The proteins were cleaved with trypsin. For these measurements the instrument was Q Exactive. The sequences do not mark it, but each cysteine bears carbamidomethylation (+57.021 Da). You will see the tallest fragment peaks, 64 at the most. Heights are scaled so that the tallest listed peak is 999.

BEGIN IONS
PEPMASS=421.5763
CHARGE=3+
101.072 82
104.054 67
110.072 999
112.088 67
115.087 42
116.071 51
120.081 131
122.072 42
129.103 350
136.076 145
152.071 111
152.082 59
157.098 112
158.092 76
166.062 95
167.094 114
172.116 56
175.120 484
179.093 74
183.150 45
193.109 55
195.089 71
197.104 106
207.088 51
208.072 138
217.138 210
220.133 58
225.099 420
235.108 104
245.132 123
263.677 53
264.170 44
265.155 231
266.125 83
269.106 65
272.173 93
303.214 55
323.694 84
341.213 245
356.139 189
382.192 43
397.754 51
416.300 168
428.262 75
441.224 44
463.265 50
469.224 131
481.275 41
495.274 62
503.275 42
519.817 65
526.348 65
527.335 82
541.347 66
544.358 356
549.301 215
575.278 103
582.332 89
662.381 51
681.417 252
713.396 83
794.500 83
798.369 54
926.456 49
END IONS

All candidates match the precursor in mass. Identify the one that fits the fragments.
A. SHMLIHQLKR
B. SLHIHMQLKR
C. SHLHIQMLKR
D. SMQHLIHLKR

A
In terms of matched b and y ions, the counts are 12 for A, 5 for B, 6 for C and 3 for D.

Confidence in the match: high, 99%
Ion assignments:
101.072  imm(Q)
104.054  imm(M)
110.072  imm(H)
112.088  imm(R-NH3)
158.092  y1-NH3
175.120  y1
197.104  a2
207.088  b2-H2O
217.138  int. ML-CO
225.099  b2
245.132  int. ML
264.170  y4-NH3^2
266.125  int. HQ
269.106  int. HM
303.214  y2
341.213  y5^2
356.139  b3
382.192  int. HML
397.754  y6^2
416.300  y3
469.224  b4
495.274  int. HMLI
519.817  y8^2
526.348  y4-H2O
527.335  y4-NH3
544.358  y4
681.417  y5
794.500  y6